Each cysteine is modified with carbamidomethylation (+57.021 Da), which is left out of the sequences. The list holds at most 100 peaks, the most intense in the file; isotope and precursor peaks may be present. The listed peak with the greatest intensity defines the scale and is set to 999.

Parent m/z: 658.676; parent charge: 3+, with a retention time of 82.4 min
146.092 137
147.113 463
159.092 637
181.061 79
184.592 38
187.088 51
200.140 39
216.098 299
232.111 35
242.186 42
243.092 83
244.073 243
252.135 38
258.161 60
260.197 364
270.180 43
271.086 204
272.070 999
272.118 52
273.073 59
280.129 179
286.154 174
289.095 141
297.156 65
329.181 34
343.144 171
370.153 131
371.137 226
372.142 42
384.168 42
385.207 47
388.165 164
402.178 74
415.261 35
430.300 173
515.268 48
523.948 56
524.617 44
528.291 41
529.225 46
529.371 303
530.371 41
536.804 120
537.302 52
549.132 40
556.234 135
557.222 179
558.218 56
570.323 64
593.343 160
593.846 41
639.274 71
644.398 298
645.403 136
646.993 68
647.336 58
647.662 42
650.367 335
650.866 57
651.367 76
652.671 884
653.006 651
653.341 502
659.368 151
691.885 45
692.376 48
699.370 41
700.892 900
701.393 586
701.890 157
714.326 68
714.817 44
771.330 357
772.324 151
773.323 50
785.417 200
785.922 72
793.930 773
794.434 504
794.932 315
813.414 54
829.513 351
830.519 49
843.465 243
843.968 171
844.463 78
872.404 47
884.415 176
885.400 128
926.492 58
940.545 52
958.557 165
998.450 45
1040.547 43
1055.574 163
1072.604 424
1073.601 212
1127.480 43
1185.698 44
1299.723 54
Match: QCVWTNINEGKDVGLIK [0.99]
Modified residues: only the fixed ones
Chemical formula: C86H140N24O27S
Backbone bonds with an ion: 13 of 16
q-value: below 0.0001
Protein: CTHRC1 C-terminal domain-containing protein (NEMVEDRAFT_v1g197953, A7RJB4)
Organism: Nematostella vectensis
Order not shown by the fragments: Q1-C2, G10-K11, G14-L15
Peak labels: 147.113 = y1 +K, 260.197 = y2 +I, 430.300 = y4 +GL, 529.371 = y5 +V, 644.398 = y6 +D, 829.513 = y8 +GK, 415.261 = y8²⁺, 958.557 = y9 +E, 1072.604 = y10 +N, 536.804 = y10²⁺, 593.343 = y11²⁺ +I, 1299.723 = y12 +N, 650.367 = y12²⁺, 700.892 = y13²⁺ +T, 793.930 = y14²⁺ +W, 843.465 = y15²⁺ +V, 289.095 = b2 +QC, 388.165 = b3 +V, 242.186 = y2-H2O, 940.545 = y9-H2O, 1055.574 = y10-NH3, 528.291 = y10-NH3²⁺, 691.885 = y13-H2O²⁺, 692.376 = y13-NH3²⁺, 785.417 = y14-NH3²⁺, 271.086 = b2-H2O, 272.070 = b2-NH3, 370.153 = b3-H2O, 371.137 = b3-NH3, 556.234 = b4-H2O, 557.222 = b4-NH3, 771.330 = b6-H2O, 884.415 = b7-H2O, 885.400 = b7-NH3, 998.450 = b8-H2O, 714.326 = b12-H2O²⁺, 714.817 = b12-NH3²⁺, 652.671 = p-H2O³⁺, 216.098 = int(TN), 258.161 = int(VW-CO), 270.180 = int(VGL), 286.154 = int(VW), 329.181 = int(TNI), 384.168 = int(WTN-H2O), 385.207 = int(DVGL), 402.178 = int(WTN), 159.092 = imm(W), 273.073 = b2-NH3 iso1, 372.142 = b3-NH3 iso1, 530.371 = y5 iso1, 537.302 = y10²⁺ iso1, 593.846 = y11²⁺ iso1, 645.403 = y6 iso1, 650.866 = y12²⁺ iso1, 651.367 = y12²⁺ iso2, 653.006 = p-H2O³⁺ iso1, 653.341 = p-H2O³⁺ iso2, 701.393 = y13²⁺ iso1, 701.890 = y13²⁺ iso2, 785.922 = y14-NH3²⁺ iso1, 794.434 = y14²⁺ iso1, 794.932 = y14²⁺ iso2, 830.519 = y8 iso1, 843.968 = y15²⁺ iso1, 844.463 = y15²⁺ iso2, 1073.601 = y10 iso1

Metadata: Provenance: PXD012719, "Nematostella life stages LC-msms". Species: Nematostella vectensis. The sample was digested using trypsin. Mass spectrometer Q Exactive, fragmentation HCD.